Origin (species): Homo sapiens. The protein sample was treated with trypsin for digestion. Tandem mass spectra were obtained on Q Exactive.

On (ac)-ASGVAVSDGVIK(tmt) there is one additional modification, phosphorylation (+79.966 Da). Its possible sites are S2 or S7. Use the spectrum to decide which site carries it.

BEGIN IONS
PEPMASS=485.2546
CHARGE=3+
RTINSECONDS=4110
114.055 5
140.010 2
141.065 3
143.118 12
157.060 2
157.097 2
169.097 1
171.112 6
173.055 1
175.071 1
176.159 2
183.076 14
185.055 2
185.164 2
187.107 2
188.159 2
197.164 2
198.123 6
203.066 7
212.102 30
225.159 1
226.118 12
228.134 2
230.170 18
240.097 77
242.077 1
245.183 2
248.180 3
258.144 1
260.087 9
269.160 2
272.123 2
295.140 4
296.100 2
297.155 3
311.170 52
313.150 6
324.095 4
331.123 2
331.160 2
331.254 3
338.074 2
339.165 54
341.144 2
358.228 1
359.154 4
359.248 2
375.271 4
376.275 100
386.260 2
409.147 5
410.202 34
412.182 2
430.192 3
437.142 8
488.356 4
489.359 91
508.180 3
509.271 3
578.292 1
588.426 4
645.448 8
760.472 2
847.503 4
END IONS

With the modification on S2 there is a fit to b4 at 437.142, b5 at 508.180 and y6 at 847.503; with it on S7 there is not. The answer is S2, corresponding to (ac)-AS(ph)GVAVSDGVIK(tmt).

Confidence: confident
Marked peaks:
- 376.275: y1
- 489.359: y2
- 245.183: y2 2+
- 588.426: y3
- 645.448: y4
- 760.472: y5
- 847.503: y6
- 114.055: b1
- 338.074: b3
- 437.142: b4
- 508.180: b5
- 359.248: y1-NH3
- 183.076: b2-H3PO4
- 240.097: b3-H3PO4
- 339.165: b4-H3PO4
- 410.202: b5-H3PO4
- 509.271: b6-H3PO4
- 409.147: a4
- 143.118: VA-CO internal
- 157.097: GV internal
- 169.097: VS-H2O internal
- 171.112: VA internal
- 173.055: DG internal
- 175.071: SD-CO internal
- 185.055: SD-H2O internal
- 187.107: VS internal
- 203.066: SD internal
- 228.134: GVA internal
- 242.077: SDG-H2O internal
- 258.144: AVS internal
- 260.087: SDG internal
- 272.123: DGV internal
- 324.095: S(ph)GV internal
- 359.154: VSDG internal
- 230.170: whole tag